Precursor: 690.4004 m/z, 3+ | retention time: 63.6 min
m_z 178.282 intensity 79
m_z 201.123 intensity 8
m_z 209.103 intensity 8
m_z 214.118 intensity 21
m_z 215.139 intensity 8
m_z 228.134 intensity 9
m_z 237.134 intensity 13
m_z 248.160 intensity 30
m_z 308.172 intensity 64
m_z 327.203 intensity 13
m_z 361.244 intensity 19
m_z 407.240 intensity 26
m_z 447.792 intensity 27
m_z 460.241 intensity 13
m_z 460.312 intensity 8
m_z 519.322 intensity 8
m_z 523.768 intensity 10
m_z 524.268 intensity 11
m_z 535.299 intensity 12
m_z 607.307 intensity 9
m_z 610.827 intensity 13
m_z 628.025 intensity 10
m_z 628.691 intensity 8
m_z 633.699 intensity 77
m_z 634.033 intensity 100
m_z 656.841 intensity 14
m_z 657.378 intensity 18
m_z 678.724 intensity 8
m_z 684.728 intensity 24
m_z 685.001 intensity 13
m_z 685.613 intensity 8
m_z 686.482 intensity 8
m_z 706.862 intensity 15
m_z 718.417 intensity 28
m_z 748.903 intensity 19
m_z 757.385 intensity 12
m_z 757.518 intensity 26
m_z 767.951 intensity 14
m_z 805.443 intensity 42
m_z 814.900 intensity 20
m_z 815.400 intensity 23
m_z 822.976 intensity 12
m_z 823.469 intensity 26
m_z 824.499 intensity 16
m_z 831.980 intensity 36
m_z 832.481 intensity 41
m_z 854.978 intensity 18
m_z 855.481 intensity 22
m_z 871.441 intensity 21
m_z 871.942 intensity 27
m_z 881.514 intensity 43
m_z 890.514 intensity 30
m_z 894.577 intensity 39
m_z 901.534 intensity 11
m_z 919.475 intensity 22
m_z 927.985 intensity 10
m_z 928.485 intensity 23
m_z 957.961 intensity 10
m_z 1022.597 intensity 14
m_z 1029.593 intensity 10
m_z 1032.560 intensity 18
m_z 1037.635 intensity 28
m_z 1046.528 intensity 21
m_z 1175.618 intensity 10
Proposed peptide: VAHVQIGNNLEHALLVLTK
ID confidence: very high
Competing matches: -
Modified residues: none
Elemental formula: C93H157N27O26
Precursor mass error: +0.0 ppm
Matched intensity: 55%
Backbone bonds with an ion: 12 of 18
Annotated peaks:
| m/z | ion |
|---|---|
| 248.160 | y2+ +TK |
| 361.244 | y3+ +L |
| 460.312 | y4+ +V |
| 686.482 | y6+ +LL |
| 757.518 | y7+ +A |
| 894.577 | y8+ +H |
| 447.792 | y8++ |
| 767.951 | y14++ |
| 831.980 | y15++ +Q |
| 881.514 | y16++ +V |
| 633.699 | y17+++ +H |
| 657.378 | y18+++ +A |
| 308.172 | b3+ +VAH |
| 407.240 | b4+ +V |
| 535.299 | b5+ +Q |
| 1175.618 | b11+ |
| 656.841 | b12++ +H |
| 748.903 | b14++ +AL |
| 805.443 | b15++ +L |
| 854.978 | b16++ +V |
| 822.976 | y15-H2O++ |
| 823.469 | y15-NH3++ |
| 684.728 | prec-NH3+++ |
| 634.033 | y17+++ iso1 |
| 832.481 | y15++ iso1 |
| 855.481 | b16++ iso1 |

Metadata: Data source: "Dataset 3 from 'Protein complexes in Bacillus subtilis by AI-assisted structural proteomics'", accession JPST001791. Organism of origin: Bacillus subtilis subsp. subtilis str. 168. The digesting enzyme was trypsin. Instrument used: Orbitrap Fusion Lumos.